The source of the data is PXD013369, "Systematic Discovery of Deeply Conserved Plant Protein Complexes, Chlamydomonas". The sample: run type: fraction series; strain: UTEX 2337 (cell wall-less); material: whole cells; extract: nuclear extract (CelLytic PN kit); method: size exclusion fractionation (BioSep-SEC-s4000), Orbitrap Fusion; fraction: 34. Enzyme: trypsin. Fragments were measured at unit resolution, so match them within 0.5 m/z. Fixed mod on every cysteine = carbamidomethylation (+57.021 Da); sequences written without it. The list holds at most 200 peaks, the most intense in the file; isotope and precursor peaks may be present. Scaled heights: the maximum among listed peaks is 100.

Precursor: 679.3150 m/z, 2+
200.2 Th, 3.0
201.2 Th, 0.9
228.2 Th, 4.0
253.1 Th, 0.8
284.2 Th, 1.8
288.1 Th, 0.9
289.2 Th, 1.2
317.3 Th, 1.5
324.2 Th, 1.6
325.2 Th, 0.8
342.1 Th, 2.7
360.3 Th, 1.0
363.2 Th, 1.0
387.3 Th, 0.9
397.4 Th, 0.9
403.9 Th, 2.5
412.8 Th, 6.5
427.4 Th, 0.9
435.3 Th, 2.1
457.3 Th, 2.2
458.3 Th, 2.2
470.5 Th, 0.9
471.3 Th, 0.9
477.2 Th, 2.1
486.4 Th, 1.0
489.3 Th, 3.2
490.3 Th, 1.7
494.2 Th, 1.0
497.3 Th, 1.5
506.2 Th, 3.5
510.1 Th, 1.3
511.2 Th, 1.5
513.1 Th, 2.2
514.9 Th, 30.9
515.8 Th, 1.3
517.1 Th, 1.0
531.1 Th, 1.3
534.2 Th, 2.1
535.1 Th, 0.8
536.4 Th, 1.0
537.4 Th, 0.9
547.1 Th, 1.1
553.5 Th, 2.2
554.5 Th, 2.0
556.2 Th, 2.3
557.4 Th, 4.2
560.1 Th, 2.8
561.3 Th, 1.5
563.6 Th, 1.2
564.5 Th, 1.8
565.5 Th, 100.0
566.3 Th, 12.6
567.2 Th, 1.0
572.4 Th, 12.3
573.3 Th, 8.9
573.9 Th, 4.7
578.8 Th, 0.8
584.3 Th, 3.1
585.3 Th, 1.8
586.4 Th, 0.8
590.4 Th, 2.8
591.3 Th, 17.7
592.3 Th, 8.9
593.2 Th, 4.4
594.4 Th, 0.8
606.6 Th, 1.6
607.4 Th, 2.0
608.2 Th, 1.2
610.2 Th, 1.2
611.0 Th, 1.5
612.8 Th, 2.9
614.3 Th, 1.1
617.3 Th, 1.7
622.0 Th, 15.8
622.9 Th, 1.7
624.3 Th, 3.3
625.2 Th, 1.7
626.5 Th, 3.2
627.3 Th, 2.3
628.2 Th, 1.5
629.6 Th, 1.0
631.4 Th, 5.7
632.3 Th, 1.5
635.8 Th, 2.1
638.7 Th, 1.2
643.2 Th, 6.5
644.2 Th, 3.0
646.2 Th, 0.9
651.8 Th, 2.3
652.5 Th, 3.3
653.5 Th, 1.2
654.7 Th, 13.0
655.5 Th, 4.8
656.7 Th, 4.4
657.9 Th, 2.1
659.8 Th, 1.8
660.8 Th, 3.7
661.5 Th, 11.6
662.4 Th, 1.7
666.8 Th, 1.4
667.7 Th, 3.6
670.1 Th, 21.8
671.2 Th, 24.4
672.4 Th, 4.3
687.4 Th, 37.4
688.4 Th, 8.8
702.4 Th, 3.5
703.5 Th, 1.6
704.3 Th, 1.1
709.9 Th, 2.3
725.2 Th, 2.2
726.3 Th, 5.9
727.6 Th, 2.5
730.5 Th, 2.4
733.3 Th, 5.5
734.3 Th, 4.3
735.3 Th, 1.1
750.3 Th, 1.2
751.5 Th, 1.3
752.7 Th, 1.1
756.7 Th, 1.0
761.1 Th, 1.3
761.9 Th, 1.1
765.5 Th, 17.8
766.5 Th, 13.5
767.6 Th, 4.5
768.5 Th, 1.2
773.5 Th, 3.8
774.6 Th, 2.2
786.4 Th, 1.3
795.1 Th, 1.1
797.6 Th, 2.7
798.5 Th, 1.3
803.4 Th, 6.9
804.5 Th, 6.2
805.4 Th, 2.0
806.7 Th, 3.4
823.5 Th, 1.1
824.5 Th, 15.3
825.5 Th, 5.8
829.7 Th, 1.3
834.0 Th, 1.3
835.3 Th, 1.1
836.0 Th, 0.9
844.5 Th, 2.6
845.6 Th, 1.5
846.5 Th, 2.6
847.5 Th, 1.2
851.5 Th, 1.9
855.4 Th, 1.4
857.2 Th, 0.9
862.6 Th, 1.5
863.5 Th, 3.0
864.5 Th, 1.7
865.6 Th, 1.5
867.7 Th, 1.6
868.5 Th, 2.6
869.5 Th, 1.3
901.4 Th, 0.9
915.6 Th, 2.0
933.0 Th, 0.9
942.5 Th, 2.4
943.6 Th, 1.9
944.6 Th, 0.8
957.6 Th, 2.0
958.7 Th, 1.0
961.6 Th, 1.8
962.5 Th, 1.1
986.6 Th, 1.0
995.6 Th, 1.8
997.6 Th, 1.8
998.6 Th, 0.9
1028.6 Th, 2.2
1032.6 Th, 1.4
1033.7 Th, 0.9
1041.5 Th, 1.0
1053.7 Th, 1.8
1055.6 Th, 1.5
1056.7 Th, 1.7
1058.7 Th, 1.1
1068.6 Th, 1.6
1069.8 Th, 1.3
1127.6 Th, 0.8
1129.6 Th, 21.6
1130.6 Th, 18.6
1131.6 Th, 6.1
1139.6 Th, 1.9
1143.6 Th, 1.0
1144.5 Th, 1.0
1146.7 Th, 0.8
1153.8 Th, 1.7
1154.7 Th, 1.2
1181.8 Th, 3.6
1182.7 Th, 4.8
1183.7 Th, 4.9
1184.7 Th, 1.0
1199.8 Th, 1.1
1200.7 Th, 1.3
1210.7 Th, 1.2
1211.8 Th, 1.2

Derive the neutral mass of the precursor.
(m/z − 1.00728) × 2 = 1356.615 Da.

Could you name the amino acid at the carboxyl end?
Arginine (R)

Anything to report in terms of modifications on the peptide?
No, none to report.

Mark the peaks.
| m/z | ion |
|---|---|
| 477.2 | y4 |
| 506.2 | a5 |
| 514.9 | y9^2 |
| 534.2 | b5 |
| 535.1 | b5 13C |
| 572.4 | y5-H2O or y10^2 |
| 590.4 | y5 |
| 622.0 | y11^2 |
| 687.4 | y6 |
| 688.4 | y6 13C |
| 824.5 | y7 |
| 825.5 | y7 13C |
| 863.5 | b8-H2O |
| 864.5 | b8-H2O 13C |
| 1028.6 | y9 |
| 1183.7 | b11 |
| 1184.7 | b11 13C |

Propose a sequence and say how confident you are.
1. DVDGFHPLNMGR, probability 0.99